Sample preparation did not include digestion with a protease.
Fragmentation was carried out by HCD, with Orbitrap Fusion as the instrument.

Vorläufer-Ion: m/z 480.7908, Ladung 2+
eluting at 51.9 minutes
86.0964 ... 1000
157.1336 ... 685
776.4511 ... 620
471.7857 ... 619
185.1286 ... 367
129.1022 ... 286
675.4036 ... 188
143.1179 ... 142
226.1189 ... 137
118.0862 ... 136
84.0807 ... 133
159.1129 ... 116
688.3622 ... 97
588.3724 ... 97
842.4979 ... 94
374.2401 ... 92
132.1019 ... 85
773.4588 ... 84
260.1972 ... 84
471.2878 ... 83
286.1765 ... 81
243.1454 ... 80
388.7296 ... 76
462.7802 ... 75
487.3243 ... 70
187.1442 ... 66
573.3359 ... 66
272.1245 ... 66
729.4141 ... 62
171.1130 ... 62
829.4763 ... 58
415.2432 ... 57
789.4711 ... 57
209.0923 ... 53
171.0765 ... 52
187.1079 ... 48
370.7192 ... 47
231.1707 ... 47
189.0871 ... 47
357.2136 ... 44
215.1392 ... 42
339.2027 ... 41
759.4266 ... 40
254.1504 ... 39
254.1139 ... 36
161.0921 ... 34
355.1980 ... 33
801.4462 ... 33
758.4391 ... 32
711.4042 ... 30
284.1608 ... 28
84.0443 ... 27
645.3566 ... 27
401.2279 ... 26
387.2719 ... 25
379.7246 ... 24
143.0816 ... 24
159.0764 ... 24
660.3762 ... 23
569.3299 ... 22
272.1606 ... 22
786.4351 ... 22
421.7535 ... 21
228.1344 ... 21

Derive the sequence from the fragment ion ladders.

Precursor: m/z 480.7908; charge: 2+; neutral mass: 959.567 Da.

Reading from the C-terminal end, the y series starts at water plus a proton (19.018):
y1 132.1019: +113.0841 = L/I
y2 260.1972: +128.0953 = K
y3 374.2401: +114.0429 = N
y4 487.3243: +113.0842 = L/I
y5 588.3724: +101.0481 = T
y6 675.4036: +87.0312 = S
y7 776.4511: +101.0475 = T
Delta (MH+ - last y): 184.12 = a gap that may be A + L/I (this step gives no order)

Reading from the N-terminal end, the b series starts at a proton (1.007):
b2 185.1286: +184.1213 = a gap that may be A + L/I (this step gives no order)
b3 286.1765: +101.0479 = T
b(n) 829.4763: +543.2998 = a gap, left open
From the last b ion up to MH+ less water: 113.09 = L/I

Partial sequence: (184.1213 Da)TSTLNKL. I and L are not distinguished.

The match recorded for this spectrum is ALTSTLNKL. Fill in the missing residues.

AL weighs 184.121, for the gap of 184.1213.
The whole peptide comes to 959.565 Da, against 959.567 measured.

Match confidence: 0.99
Labelled peaks:
86.0964 → imm. L/I
157.1336 → a(2)+
776.4511 → y(7)+
471.7857 → p-H2O++
185.1286 → b(2)+
675.4036 → y(6)+
84.0807 → imm. K-NH3
588.3724 → y(5)+
374.2401 → y(3)+
132.1019 → y(1)+
260.1972 → y(2)+
286.1765 → b(3)+
243.1454 → NK internal
388.7296 → y(7)++
487.3243 → y(4)+
187.1442 → LT-CO internal
829.4763 → b(8)+
415.2432 → b(8)++
171.0765 → TS-H2O internal
189.0871 → TS internal
357.2136 → y(3)-NH3+
215.1392 → LT internal
759.4266 → y(7)-NH3+
161.0921 → TS-CO internal
355.1980 → b(4)-H2O+
758.4391 → y(7)-H2O+
379.7246 → y(7)-H2O++
569.3299 → b(6)-H2O+
228.1344 → LN internal